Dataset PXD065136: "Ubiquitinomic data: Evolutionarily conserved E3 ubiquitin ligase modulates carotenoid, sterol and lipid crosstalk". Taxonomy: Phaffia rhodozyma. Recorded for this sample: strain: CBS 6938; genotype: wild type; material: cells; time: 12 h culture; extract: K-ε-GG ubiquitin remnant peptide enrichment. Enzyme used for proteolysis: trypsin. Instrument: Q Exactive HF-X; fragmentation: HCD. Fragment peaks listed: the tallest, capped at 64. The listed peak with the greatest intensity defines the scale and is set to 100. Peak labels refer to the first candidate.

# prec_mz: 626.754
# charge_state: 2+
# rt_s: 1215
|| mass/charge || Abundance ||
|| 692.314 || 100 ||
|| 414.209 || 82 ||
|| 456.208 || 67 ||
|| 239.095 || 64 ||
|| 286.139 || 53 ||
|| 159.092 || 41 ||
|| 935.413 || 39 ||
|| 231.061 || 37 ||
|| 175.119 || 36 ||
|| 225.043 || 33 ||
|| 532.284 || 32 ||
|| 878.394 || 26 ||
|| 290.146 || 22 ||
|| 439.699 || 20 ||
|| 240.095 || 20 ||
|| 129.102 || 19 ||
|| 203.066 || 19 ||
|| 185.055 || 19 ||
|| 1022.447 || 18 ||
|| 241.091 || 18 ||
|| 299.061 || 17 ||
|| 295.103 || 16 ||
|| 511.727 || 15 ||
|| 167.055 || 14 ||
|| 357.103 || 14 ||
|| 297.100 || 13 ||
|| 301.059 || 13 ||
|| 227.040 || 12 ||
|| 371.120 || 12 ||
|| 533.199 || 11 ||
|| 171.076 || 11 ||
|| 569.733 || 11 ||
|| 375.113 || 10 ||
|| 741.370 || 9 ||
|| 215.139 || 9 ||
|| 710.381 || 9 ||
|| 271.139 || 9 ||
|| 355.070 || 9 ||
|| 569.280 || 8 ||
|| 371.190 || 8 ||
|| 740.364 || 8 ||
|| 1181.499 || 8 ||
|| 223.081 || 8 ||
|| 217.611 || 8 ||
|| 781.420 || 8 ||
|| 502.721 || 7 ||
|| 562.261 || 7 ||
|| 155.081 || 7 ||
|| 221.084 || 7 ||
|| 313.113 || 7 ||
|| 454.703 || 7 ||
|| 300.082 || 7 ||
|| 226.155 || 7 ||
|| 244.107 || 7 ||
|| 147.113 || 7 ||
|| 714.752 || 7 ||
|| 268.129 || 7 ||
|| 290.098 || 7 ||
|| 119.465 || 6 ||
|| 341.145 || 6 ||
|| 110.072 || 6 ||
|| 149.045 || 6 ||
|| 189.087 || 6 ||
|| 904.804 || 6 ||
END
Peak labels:
175.119 → y1 +R
290.146 → y2 +D
532.284 → y3 +K(gg)
692.314 → y4 +C(cam)
878.394 → y5 +W
439.699 → y5^2
935.413 → y6 +G
1022.447 → y7 +S
511.727 → y7^2
231.061 → b2 +DD
375.113 → b4 +SG
502.721 → y7-18^2
300.082 → b3-18
357.103 → b4-18
203.066 → a2
290.098 → a3
159.092 → imm. W
Sequence: DDSGWC(cam)K(gg)DR 0.99
PTMs: carbamidomethylation on C6 and a diglycine remnant of ubiquitin on K7 | Intensity explained: 39% | Bonds covered: 7 of 8 | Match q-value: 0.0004 | Protein match: Tetraspanin/Peripherin (A0A0F7SK86) | Location: 514-522 | Observed mass: 1251.493 Da | Order not fixed by the main ion series: none